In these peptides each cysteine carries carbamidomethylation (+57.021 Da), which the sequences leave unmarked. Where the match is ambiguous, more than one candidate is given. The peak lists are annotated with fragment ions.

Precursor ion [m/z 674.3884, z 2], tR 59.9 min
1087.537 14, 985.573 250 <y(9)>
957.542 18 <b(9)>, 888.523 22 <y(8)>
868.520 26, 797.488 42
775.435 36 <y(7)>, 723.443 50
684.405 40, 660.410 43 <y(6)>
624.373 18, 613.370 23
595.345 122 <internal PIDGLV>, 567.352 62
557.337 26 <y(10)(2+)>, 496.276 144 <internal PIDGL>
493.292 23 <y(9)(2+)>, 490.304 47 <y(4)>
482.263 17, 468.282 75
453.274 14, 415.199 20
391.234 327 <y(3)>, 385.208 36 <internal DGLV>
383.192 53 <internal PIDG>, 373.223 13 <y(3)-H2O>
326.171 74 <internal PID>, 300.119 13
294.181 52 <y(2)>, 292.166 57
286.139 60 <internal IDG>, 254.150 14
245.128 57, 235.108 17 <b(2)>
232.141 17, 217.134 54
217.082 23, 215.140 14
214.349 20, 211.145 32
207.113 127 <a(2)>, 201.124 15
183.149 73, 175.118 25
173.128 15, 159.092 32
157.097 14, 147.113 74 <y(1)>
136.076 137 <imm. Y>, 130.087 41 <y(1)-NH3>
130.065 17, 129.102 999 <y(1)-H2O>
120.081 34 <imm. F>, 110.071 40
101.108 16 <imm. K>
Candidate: AYKPIDGLVPFK (secure, 99%)
Formula: C66H102N14O16
Explained intensity: 75%
Cleavages seen: 9 of 11
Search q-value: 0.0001
Protein's organism: Dreissena polymorpha
Neutral mass: 1346.762 Da

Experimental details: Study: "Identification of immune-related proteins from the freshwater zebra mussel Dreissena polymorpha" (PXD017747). The sample material stems from Dreissena polymorpha. Cleavage enzyme: trypsin. The experiment used Q Exactive HF as its mass spectrometer.